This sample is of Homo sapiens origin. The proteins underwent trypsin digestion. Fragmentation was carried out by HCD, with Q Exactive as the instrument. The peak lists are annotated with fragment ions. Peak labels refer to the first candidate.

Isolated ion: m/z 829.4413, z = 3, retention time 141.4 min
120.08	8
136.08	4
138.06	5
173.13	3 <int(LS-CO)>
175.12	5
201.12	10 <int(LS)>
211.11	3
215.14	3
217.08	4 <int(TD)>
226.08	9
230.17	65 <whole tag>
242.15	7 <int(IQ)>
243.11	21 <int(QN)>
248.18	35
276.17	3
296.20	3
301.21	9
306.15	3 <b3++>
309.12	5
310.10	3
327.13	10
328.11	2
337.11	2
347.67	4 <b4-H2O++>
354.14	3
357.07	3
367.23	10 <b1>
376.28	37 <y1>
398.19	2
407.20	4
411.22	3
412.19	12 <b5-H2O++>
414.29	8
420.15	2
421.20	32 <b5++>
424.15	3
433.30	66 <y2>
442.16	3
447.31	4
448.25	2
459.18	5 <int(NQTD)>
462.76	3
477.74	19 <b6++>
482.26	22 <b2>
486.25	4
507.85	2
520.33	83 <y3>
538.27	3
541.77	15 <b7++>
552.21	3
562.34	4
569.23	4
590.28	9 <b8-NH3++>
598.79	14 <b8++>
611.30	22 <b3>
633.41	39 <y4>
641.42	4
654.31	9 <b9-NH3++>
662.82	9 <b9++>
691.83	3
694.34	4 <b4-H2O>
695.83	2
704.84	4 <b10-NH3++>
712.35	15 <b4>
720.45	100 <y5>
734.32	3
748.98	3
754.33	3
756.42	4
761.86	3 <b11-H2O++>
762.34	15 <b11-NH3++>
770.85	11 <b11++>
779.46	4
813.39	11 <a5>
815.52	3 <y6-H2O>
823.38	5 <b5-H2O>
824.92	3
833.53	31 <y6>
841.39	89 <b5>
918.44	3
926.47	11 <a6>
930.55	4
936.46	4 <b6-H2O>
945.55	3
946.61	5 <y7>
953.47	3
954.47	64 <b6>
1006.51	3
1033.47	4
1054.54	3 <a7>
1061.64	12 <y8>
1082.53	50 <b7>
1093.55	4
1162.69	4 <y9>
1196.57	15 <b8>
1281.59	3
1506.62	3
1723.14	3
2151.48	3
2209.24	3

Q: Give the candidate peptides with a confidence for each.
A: [TMT6plex]-HDETEIQNQTDLLSLSGK[TMT6plex], firm, 99%